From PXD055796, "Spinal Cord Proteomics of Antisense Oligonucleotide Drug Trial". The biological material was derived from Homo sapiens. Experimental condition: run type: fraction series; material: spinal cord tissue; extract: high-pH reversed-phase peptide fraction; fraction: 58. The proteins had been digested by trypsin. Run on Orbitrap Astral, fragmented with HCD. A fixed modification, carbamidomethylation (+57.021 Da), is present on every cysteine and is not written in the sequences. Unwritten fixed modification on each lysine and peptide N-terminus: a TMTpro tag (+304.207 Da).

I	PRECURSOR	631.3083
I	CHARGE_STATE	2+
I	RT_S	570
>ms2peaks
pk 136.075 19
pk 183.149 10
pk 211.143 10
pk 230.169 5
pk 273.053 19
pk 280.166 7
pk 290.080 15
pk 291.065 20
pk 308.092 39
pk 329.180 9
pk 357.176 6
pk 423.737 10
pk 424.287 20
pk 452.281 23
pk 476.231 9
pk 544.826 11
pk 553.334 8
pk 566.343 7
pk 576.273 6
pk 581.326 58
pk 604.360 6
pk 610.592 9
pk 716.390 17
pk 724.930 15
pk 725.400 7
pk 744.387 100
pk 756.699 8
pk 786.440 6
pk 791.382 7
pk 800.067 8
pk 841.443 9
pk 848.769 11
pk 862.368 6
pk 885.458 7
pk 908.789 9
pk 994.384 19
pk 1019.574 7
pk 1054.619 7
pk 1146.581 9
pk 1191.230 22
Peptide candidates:
* FEYPICE, very strong, 98%
Intensity explained: 54%; Backbone bonds with an ion: 5 of 6; Measured neutral mass: 1260.602 Da; Residues the ladder does not order: C6-E7
Peak identities: 136.075 (immonium Y); 183.149 (internal PI-CO); 211.143 (internal PI); 290.080 (y2-H2O); 308.092 (y2); 424.287 (a1); 452.281 (b1); 553.334 (a2); 581.326 (b2); 716.390 (a3); 744.387 (b3); 841.443 (b4)